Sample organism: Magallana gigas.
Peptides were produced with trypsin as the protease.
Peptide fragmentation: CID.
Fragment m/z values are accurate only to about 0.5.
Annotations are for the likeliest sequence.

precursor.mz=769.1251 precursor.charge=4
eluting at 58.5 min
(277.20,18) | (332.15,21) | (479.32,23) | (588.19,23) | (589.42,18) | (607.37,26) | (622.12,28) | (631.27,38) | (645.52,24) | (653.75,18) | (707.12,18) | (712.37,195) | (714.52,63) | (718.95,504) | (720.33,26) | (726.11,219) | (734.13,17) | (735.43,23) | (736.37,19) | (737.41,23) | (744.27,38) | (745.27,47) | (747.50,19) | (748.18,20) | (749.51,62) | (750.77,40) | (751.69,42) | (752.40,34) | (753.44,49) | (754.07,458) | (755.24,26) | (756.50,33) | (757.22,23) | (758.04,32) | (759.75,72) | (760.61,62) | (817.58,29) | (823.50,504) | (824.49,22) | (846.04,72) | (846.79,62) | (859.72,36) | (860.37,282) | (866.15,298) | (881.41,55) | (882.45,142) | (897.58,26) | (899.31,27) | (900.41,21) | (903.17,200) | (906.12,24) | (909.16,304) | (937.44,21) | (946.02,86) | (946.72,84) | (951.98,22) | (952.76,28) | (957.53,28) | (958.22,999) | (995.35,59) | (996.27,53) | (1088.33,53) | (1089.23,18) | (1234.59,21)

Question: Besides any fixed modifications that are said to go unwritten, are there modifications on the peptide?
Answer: No, there is none to report.

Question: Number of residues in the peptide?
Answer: Its length is 27 residues.

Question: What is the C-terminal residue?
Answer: Lysine, i.e. K.

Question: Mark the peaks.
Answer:
  332.15 b3-H2O+
  479.32 b4+
  607.37 b5+
  726.11 y20+++
  752.40 b6-H2O+
  823.50 y22+++
  846.04 y15++
  866.15 y23+++
  882.45 b7-NH3+
  899.31 b7+
  903.17 y24-H2O+++ or y24-NH3+++
  909.16 y24+++
  946.02 y17++
  958.22 y25+++
  1088.33 y20++

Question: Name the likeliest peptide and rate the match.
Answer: TTFEQYEGQVEAGVYESKPQDRGDIVK
Probability: 99%

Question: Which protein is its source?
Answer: LIM domain and actin-binding protein 1 (CGI_10012729, K1QT91), residues 868 to 894.

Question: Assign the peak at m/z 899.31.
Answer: Ion b7+ is the peak at m/z 899.31: the first 7 residues (TTFEQYE), charge 1+.

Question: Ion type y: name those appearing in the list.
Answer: y15, y17, y20, y22, y23, y24 and y25.